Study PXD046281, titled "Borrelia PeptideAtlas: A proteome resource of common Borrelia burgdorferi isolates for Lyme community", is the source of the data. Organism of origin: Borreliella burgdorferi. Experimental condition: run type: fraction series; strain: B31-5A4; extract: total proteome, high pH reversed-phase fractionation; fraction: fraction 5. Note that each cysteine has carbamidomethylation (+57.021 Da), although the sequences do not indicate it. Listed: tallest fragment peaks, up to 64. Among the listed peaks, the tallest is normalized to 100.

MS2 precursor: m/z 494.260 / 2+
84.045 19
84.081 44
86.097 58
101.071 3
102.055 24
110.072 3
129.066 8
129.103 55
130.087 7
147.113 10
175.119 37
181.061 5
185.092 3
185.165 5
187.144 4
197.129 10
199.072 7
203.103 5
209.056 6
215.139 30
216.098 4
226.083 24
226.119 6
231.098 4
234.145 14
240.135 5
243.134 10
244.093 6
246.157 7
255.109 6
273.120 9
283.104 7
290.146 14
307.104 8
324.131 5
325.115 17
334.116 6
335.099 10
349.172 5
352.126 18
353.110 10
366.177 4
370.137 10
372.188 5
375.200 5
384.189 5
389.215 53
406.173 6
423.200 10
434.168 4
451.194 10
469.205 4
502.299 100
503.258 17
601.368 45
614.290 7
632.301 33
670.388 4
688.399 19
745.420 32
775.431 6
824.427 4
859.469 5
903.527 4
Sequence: GALKN(+0.98)NVN(+0.98)R, 70% / GALKNN(+0.98)VN(+0.98)R, 10% / GALKNNVN(+0.98)R with an M+1 precursor, 10%
Annotated peaks, taking the likeliest candidate:
84.045 19 ?
84.081 44 immonium K-NH3
86.097 58 immonium L/I
101.071 3 a_2
102.055 24 ?
110.072 3 ?
129.066 8 b_2
129.103 55 ?
130.087 7 ?
147.113 10 ?
175.119 37 y_1
181.061 5 ?
185.092 3 ?
185.165 5 ?
187.144 4 ?
197.129 10 ?
199.072 7 ?
203.103 5 ?
209.056 6 ?
215.139 30 ?
216.098 4 ?
226.083 24 ?
226.119 6 ?
231.098 4 ?
234.145 14 ?
240.135 5 ?
243.134 10 ?
244.093 6 ?
246.157 7 ?
255.109 6 ?
273.120 9 y_2-NH3
283.104 7 ?
290.146 14 y_2
307.104 8 ?
324.131 5 ?
325.115 17 ?
334.116 6 ?
335.099 10 ?
349.172 5 ?
352.126 18 ?
353.110 10 ?
366.177 4 ?
370.137 10 ?
372.188 5 y_3-NH3
375.200 5 ?
384.189 5 ?
389.215 53 y_3
406.173 6 ?
423.200 10 ?
434.168 4 ?
451.194 10 ?
469.205 4 ?
502.299 100 ?
503.258 17 y_4
601.368 45 ?
614.290 7 ?
632.301 33 ?
670.388 4 ?
688.399 19 ?
745.420 32 ?
775.431 6 ?
824.427 4 ?
859.469 5 y_7
903.527 4 ?